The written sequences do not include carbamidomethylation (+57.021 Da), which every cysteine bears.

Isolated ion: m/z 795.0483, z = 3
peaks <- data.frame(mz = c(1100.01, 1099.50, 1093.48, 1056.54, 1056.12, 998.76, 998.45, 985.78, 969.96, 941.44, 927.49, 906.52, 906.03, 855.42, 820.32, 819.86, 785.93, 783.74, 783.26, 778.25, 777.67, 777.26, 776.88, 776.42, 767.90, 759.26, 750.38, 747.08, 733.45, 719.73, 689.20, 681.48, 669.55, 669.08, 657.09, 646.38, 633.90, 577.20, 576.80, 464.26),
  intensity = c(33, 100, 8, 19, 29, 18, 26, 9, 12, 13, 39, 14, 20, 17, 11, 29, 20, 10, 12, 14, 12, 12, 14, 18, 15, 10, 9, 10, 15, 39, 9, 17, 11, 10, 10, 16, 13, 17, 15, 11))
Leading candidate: NASDGGATASITANPQPAIGYHGGR
Match confidence: almost certain
Modifications: none
Elemental formula: C99H155N33O36
Intensity explained: 53%
Backbone bonds with an ion: 15 of 24
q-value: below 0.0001
Source protein: Serine/threonine-protein phosphatase 4 regulatory subunit 3-like central domain-containing protein (AB1Y20_015385, A0AB34JX00)
Position in protein: 704-728
Protein's organism: Prymnesium parvum
Precursor neutral mass: 2382.123 Da
Labelled peaks: y12 2+ at 633.90; y6 at 646.38; y13 2+ at 669.55; y14 2+ at 719.73; y7 at 759.26; y15 2+ at 776.42; y16 2+ at 819.86; y17 2+ at 855.42; y18 2+ at 906.03; y9 at 927.49; y19 2+ at 941.44; y20 2+ at 969.96; y21 2+ at 998.45; y22 2+ at 1056.12; y23 2+ at 1099.50

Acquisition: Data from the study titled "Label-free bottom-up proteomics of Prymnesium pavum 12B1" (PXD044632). The sample was obtained from Prymnesium parvum. Experimental condition: strain: 12B1; material: lyophilized cell pellet; extract: tryptic peptides (urea/SDS lysate). Protease: trypsin. Acquisition details: instrument Orbitrap Fusion, fragmentation CID. Fragments were measured at unit resolution, so match them within 0.5 m/z.